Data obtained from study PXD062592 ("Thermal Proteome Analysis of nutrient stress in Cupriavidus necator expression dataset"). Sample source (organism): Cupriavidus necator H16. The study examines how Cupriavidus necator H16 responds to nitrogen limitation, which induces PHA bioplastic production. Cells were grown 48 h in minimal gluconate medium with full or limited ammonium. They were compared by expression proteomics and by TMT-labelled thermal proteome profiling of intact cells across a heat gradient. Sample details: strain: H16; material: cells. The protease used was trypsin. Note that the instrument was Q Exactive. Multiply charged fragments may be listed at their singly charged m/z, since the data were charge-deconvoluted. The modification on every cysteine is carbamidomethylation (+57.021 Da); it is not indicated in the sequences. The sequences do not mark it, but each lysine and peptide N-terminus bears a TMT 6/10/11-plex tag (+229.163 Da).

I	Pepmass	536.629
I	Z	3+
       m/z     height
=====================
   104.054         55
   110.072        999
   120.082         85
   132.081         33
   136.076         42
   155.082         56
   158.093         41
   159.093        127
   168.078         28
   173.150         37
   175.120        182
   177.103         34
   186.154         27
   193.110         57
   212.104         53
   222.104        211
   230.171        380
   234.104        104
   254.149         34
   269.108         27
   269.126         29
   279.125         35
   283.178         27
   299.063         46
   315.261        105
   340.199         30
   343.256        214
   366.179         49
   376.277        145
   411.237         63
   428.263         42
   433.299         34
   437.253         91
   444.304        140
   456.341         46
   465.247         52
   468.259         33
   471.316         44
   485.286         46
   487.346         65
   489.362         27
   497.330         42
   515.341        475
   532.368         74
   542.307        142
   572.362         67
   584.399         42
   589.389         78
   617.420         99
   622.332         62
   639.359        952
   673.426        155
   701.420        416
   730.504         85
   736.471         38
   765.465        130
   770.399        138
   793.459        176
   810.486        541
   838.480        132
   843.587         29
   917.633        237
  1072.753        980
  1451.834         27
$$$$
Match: ITAWHMPGGPGVR (0.99)
Formula: C70[13C]4H115N20[15N]O17S
Share of listed intensity explained: 64%
Cleavages seen: 10 of 12
From protein: Biotin carboxylase (accC2, Q0K6X4)
Location: 354-366
Organism: Cupriavidus necator
Residues whose order the peaks leave open: P10-V12
Peak identities: 104.054 = imm(M), 110.072 = imm(H), 155.082 = internal PG, 158.093 = y1-NH3, 159.093 = imm(W), 175.120 = y1, 212.104 = internal PGG, 230.171 = cleaved tag, 254.149 = internal PGV, 269.108 = internal HM, 269.126 = internal GGPG, 315.261 = a1, 343.256 = b1, 366.179 = internal PGGPG, 411.237 = y4-NH3, 428.263 = y4, 444.304 = b2, 465.247 = internal PGGPGV, 468.259 = y5-NH3, 485.286 = y5, 487.346 = a3, 497.330 = b3-H2O, 515.341 = b3, 542.307 = y6, 622.332 = y7-NH3, 639.359 = y7, 673.426 = a4, 701.420 = b4, 770.399 = y8, 810.486 = a5, 838.480 = b5